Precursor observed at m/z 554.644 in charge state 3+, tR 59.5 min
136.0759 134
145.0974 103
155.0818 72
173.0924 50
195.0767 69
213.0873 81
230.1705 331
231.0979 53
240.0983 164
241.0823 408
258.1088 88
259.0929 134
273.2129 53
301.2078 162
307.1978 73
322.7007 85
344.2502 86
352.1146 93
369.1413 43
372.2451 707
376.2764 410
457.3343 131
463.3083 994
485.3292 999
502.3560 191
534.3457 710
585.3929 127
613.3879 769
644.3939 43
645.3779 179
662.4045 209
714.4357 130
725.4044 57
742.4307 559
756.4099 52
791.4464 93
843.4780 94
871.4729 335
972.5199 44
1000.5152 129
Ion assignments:
  376.2764 y1
  463.3083 y2
  534.3457 y3
  662.4045 y4
  791.4464 y5
  301.2078 b1
  372.2451 b2
  485.3292 b3
  613.3879 b4
  742.4307 b5
  871.4729 b6
  1000.5152 b7
  644.3939 y4-H2O
  645.3779 y4-NH3
  322.7007 y4-H2O++
  725.4044 b5-NH3
  273.2129 a1
  344.2502 a2
  457.3343 a3
  585.3929 a4
  714.4357 a5
  843.4780 a6
  972.5199 a7
  231.0979 int(EE-CO)
  240.0983 int(QE-H2O)
  241.0823 int(EE-H2O)
  258.1088 int(QE)
  259.0929 int(EE)
  230.1705 cleaved tag
Leading candidate: [TMT6plex]-AALQEEEQASK[TMT6plex] 0.99
Molecular formula: C65[13C]8H122N16[15N]2O25; Explained intensity: 90%; Bond coverage: 10 of 10; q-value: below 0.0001; Protein match: Kinesin-like protein KIF2A (Kif2a, P28740)

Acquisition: The sample originates from Mus musculus. The sample: material: spinal cord, Triton X-100 insoluble fraction; extract: 0.5% Triton X-100 insoluble fraction. The sample was digested using trypsin. Instrument used: Orbitrap Fusion Lumos.